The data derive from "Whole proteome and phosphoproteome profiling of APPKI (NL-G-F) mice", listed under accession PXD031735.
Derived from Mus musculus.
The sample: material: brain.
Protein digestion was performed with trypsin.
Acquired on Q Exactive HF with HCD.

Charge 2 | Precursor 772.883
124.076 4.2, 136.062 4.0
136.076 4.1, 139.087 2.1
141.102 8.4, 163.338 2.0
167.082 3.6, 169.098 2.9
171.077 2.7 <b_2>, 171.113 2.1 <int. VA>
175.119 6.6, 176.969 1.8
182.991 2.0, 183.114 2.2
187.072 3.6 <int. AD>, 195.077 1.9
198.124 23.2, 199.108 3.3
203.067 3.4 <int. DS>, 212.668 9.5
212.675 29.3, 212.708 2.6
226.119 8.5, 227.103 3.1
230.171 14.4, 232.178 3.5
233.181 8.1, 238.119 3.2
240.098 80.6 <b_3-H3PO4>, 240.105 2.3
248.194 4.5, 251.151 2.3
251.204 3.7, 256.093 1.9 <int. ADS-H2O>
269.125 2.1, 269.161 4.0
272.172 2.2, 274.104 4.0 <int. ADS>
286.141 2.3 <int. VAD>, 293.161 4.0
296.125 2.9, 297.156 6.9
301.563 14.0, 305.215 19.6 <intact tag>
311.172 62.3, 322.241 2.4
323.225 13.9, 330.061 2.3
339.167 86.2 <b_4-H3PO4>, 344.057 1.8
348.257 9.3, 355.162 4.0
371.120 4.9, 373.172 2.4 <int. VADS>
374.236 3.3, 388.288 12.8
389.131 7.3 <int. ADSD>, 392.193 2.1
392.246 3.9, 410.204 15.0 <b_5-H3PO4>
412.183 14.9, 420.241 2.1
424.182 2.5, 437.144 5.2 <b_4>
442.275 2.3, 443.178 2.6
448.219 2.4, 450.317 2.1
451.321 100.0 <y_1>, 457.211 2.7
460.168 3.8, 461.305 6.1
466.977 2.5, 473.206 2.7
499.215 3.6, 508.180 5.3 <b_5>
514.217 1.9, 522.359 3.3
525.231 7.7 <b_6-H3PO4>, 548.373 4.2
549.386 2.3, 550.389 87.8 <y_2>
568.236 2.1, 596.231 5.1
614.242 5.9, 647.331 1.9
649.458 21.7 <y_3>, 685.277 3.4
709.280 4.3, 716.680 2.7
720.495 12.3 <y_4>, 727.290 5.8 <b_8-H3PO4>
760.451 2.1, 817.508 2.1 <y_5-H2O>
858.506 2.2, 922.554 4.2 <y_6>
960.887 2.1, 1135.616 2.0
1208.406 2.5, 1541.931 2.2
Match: [Acetyl]-AGS[Phospho]VADSDAVVK[TMTpro], almost certain
Modified residues: acetylation on the N-terminus, phosphorylation on S3 and a TMTpro tag on K12
Theoretical neutral mass: 1543.7456 Da
Bonds covered: 8 of 11
Protein match: Galectin-related protein (Lgalsl, Q8VED9)